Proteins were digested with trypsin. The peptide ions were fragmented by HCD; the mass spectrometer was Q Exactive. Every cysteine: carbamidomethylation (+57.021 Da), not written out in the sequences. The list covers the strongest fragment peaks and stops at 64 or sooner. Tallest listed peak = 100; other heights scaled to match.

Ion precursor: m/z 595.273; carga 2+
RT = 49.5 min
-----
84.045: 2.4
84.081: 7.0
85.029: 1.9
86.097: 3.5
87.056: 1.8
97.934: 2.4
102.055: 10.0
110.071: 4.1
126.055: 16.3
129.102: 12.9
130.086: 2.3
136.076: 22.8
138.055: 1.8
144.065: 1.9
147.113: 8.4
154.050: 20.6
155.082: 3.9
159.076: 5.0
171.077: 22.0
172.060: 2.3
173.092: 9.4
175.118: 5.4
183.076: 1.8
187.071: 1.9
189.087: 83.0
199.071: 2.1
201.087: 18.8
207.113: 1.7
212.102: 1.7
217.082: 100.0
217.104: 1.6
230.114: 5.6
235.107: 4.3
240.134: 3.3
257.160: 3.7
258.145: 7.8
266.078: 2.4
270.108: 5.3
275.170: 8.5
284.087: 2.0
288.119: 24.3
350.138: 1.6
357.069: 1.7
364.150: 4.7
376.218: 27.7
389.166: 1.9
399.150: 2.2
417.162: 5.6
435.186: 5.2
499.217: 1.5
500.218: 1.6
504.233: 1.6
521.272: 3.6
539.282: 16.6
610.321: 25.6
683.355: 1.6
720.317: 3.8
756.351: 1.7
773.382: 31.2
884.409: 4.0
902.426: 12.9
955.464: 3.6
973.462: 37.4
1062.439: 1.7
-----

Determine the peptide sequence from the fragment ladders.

With m/z 595.273 and charge 2+, the precursor has a neutral mass of 1188.531 Da.

y ions read from the C-terminal end; the starting point is water plus a proton (19.018):
y1 147.113: +128.095 = K
y2 275.170: +128.057 = Q
y3 376.218: +101.048 = T
y4 539.282: +163.064 = Y
y5 610.321: +71.039 = A
y6 773.382: +163.061 = Y
y7 902.426: +129.044 = E
y8 973.462: +71.036 = A
MH+ minus the last y ion: 216.08 = a gap, perhaps D + T, or E + S

From a start of one proton (1.007), the b ions read from the N-terminal end:
b2 217.082: +216.075 = a gap, perhaps D + T, or E + S
b3 288.119: +71.037 = A
b4 417.162: +129.043 = E

Putting the steps together: [216.075]AEYAYTQK. This is not a full sequence.

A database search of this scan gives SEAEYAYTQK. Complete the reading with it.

- SE: calculated 216.075, observed 216.075
Peptide mass: 1188.530 Da (calculated).

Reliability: firm
Peak identities:
- y1, 147.113
- y2, 275.170
- y3, 376.218
- y4, 539.282
- y5, 610.321
- y6, 773.382
- y7, 902.426
- y8, 973.462
- b2, 217.082
- b3, 288.119
- b4, 417.162
- y1-H2O, 129.102
- y1-NH3, 130.086
- y2-H2O, 257.160
- y2-NH3, 258.145
- y4-H2O, 521.272
- y6-NH3, 756.351
- y7-H2O, 884.409
- b2-H2O, 199.071
- b3-H2O, 270.108
- b4-H2O, 399.150
- a2, 189.087
- a4, 389.166
- internal EA-CO, 173.092
- internal EA-H2O, 183.076
- internal EA, 201.087
- internal YA-CO, 207.113
- internal TQ-H2O, 212.102
- internal TQ, 230.114
- internal YA, 235.107
- internal AEY, 364.150
- internal AEYA, 435.186
- internal YAYT, 499.217
- immonium E-H2O, 84.045
- immonium K-NH3, 84.081
- immonium E, 102.055
- immonium Y, 136.076